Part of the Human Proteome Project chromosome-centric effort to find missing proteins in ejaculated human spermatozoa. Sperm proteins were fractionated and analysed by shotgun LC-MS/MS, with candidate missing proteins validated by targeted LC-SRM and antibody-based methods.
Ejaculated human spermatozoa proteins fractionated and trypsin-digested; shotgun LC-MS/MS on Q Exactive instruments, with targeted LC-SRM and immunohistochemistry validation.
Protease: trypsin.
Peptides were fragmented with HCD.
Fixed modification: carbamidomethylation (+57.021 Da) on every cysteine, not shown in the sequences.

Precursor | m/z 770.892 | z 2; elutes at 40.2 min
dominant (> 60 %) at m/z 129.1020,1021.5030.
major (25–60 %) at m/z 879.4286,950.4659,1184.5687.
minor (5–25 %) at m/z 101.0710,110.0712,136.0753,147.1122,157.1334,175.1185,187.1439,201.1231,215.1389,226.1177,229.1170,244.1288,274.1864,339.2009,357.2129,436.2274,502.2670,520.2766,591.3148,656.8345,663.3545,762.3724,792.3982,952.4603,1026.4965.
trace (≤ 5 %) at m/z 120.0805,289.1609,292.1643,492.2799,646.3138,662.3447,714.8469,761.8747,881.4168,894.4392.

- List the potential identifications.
  LDKYAASENIFNR (confidence 0.99)

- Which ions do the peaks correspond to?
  {"imm(F)": 120.0805, "imm(Y)": 136.0753, "y1": 175.1185, "a2": 201.1231, "b2": 229.1170, "int. DK": 244.1288, "y2": 289.1609, "int. KY": 292.1643, "b3-18": 339.2009, "b3": 357.2129, "y3": 436.2274, "a4": 492.2799, "b4-18": 502.2670, "b4": 520.2766, "b5": 591.3148, "y11^2": 656.8345, "b6": 662.3447, "y5": 663.3545, "p-17^2": 762.3724, "y6": 792.3982, "y7": 879.4286, "y8": 950.4659, "y9": 1021.5030, "y10": 1184.5687}